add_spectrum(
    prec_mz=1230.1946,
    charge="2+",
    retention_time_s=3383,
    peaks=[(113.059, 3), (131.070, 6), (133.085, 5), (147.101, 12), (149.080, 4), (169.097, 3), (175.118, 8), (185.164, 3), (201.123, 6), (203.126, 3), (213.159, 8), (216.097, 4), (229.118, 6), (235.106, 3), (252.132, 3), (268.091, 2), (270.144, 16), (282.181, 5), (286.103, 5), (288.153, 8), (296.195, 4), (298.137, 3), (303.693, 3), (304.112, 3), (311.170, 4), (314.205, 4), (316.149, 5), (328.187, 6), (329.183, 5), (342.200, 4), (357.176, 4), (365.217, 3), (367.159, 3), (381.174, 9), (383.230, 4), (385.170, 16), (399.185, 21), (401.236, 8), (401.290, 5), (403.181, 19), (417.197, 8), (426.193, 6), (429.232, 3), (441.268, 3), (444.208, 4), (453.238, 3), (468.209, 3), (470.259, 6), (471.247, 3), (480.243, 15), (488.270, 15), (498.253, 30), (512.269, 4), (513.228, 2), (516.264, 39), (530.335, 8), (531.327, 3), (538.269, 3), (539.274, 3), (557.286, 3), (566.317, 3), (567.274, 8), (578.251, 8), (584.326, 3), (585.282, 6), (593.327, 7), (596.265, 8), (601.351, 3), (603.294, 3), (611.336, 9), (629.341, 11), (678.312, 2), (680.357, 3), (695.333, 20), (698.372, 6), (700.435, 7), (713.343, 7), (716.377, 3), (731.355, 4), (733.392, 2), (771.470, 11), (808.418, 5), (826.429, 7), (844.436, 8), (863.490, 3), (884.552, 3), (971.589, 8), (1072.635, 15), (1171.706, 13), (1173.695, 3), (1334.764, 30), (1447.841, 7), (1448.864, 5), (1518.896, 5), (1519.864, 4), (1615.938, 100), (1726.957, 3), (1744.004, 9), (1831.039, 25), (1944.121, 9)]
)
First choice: LDSTVISQPAIYVTSLAAVELLR (secure)
Modified residues: none
Intensity explained: 66%
Backbone bonds with an ion: 19 of 22
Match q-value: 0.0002
Observed mass: 2458.375 Da
Matched peaks:
ion	m/z
PA internal	169.097
y1	175.118
VI-28 internal	185.164
a2	201.123
VI internal	213.159
SQ internal	216.097
b2	229.118
PAI internal	282.181
DST-18 internal	286.103
a3	288.153
TVI-18 internal	296.195
b3-18	298.137
DST internal	304.112
ISQ-18 internal	311.170
TVI internal	314.205
b3	316.149
ISQ internal	329.183
VEL internal	342.200
b4-18	399.185
STVI internal	401.236
y3	401.290
DSTV internal	403.181
b4	417.197
a5	488.270
b5-18	498.253
b5	516.264
y4	530.335
a6	601.351
b6-18	611.336
b6	629.341
b7-18	698.372
y6	700.435
b7	716.377
y7	771.470
b8-18	826.429
b8	844.436
y16-18^2+	863.490
y8	884.552
y9	971.589
y10	1072.635
y11	1171.706
y12	1334.764
y13	1447.841
y14	1518.896
y15	1615.938
y16-17	1726.957
y16	1744.004
y17	1831.039
y18	1944.121

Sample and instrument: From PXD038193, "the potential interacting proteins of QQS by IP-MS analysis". Sample origin: Arabidopsis thaliana. The proteins had been digested by trypsin. Spectra were recorded on LTQ using HCD fragmentation.